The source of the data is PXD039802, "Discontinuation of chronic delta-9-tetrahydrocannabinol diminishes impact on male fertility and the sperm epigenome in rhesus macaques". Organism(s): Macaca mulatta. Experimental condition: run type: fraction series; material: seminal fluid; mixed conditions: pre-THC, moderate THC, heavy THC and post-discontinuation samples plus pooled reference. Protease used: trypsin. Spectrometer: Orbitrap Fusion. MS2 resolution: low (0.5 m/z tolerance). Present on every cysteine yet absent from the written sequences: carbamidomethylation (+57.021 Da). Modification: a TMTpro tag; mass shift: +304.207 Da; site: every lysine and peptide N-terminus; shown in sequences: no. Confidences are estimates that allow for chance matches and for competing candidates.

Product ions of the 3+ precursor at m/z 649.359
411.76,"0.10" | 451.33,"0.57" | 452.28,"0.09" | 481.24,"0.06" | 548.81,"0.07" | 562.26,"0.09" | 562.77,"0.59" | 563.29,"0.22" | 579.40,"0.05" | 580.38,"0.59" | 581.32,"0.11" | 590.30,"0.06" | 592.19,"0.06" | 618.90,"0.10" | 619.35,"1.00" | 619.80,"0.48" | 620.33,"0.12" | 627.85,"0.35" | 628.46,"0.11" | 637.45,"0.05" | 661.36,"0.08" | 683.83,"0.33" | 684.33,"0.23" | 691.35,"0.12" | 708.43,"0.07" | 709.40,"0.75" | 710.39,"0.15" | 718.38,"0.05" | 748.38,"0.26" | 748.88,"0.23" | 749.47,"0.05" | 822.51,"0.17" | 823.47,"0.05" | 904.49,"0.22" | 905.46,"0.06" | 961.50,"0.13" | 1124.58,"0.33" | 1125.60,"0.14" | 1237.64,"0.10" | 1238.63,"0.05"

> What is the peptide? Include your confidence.
1. WVAGWGYIEEK (prob. 99%)

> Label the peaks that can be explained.
619.35 b8 2+
709.40 y3
562.77 b7 2+
580.38 y2
451.33 y1
683.83 b9 2+
1124.58 b7
748.38 b10 2+
904.49 b5
822.51 y4
710.39 y3 iso1
1125.60 b7 iso1
961.50 b6
691.35 y3-H2O
581.32 y2 iso1
1237.64 b8
411.76 y4 2+
452.28 y1 iso1
661.36 b3
481.24 b6 2+
905.46 b5 iso1
590.30 b2
718.38 b4
823.47 y4 iso1
1238.63 b8 iso1